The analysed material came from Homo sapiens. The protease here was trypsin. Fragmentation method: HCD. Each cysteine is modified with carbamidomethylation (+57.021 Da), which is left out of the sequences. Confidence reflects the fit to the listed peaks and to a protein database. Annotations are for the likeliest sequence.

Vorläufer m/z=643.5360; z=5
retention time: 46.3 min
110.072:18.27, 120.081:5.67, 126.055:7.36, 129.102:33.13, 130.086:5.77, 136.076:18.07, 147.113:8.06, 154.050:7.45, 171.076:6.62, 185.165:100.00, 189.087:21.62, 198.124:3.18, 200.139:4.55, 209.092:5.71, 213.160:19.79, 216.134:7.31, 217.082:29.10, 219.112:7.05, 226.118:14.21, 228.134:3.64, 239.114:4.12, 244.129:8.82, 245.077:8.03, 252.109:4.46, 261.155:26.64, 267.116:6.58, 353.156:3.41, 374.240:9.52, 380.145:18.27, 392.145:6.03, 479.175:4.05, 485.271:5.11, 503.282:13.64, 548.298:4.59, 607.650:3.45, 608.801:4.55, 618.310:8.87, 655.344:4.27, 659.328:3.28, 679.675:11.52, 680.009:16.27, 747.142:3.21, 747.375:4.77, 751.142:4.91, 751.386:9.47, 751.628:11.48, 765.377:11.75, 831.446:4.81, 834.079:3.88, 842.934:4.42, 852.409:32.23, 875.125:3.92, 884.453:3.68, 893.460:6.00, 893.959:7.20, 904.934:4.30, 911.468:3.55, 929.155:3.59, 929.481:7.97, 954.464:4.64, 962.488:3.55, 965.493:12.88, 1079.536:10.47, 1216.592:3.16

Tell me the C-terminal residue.
That is lysine (K).

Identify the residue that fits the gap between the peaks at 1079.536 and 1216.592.
Between the peaks lies a gap of 137.056, matching histidine (H), for which the residue mass is 137.059.

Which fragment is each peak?
147.113 is y1 +K; 261.155 is y2 +N; 374.240 is y3 +I; 503.282 is y4 +E; 618.310 is y5 +D; 765.377 is y6 +F; 852.409 is y7 +S; 965.493 is y8 +L; 1079.536 is y9 +N; 1216.592 is y10 +H; 608.801 is y10²⁺; 659.328 is y11²⁺ +T; 213.160 is b2 +LV; 129.102 is y1-H2O; 130.086 is y1-NH3; 244.129 is y2-NH3; 485.271 is y4-H2O; 185.165 is a2; 189.087 is int. SE-CO; 198.124 is int. SK-H2O; 200.139 is int. NL-CO; 216.134 is int. SK; 217.082 is int. SE; 228.134 is int. NL; 239.114 is int. TH; 245.077 is int. DE; 252.109 is int. HN; 353.156 is int. THN; 380.145 is int. SEY; 392.145 is int. DEF; 479.175 is int. SFDE; 110.072 is H immonium; 120.081 is F immonium; 136.076 is Y immonium

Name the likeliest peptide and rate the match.
LVSEYMSKKIKVDEFVTHNLSFDEINK [0.99]